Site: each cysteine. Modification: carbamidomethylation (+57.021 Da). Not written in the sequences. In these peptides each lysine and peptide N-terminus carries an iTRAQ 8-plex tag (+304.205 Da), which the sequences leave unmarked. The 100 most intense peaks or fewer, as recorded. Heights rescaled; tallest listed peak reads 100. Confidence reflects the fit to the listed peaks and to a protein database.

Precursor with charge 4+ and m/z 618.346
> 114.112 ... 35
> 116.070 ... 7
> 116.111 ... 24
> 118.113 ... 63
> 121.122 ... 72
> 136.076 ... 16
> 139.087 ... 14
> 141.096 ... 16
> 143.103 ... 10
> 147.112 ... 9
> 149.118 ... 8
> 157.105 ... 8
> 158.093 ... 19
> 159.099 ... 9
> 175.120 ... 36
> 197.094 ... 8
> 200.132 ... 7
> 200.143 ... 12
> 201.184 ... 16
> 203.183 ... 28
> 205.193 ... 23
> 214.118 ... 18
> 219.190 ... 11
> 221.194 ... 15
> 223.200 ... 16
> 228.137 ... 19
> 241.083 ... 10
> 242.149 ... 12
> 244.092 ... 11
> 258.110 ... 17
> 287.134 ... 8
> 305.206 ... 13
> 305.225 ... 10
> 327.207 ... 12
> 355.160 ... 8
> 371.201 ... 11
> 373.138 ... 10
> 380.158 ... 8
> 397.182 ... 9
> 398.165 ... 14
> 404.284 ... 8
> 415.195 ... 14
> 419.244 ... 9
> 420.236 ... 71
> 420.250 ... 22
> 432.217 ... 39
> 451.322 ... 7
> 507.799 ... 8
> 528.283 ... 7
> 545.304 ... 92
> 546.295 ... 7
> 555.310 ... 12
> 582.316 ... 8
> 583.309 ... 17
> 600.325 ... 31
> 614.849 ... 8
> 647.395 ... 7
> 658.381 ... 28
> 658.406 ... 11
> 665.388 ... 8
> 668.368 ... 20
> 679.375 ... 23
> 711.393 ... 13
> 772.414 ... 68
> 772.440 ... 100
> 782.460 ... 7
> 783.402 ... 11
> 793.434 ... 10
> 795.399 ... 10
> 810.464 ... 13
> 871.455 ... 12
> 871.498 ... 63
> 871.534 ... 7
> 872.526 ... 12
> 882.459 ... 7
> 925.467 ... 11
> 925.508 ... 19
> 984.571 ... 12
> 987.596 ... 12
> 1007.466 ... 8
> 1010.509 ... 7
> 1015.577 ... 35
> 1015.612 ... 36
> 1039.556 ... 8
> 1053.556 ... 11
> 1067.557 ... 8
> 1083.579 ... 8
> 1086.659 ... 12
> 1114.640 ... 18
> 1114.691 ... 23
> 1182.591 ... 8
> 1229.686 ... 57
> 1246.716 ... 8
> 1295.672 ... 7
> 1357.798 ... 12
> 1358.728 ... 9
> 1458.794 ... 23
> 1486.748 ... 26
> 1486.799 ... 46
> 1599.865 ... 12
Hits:
* DYKVDQEIVNIIQER - 99%
Source protein: NADH dehydrogenase [ubiquinone] 1 beta subcomplex subunit 10 (NDUFB10, A0ABI7WCT0) | Location: 89-103 | Protein's organism: Felis catus | Neutral mass: 2469.355 Da
Interpreted peaks: y1 +R 175.120 | y3 +QE 432.217 | y4 +I 545.304 | y5 +I 658.381 | y6 +N 772.440 | y7 +V 871.498 | y8 +I 984.571 | b1 +D 420.236 | b2 +Y 583.309 | b3 +K 1015.612 | b4 +V 1114.691 | b5 +D 1229.686 | b6++ +Q 679.375 | b7 +E 1486.799 | b8 +I 1599.865 | y1-NH3 158.093 | y2-NH3 287.134 | y3-NH3 415.195 | y4-NH3 528.283 | a2 555.310 | a3 987.596 | int(VN) 214.118 | int(IQ) 242.149 | int(DQ) 244.092 | int(QE) 258.110 | int(DQE) 373.138 | int(YKVD) 810.464 | imm Y 136.076 | tag reporter 114.112 | tag reporter 116.111 | tag reporter 118.113 | tag reporter 121.122

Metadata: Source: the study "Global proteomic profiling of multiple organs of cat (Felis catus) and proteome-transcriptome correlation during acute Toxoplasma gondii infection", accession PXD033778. Sampled organism(s): Felis catus. Experimental condition: time: 7 days post-infection. The enzyme used for digestion was trypsin. Mass spectrometer used: TripleTOF 5600.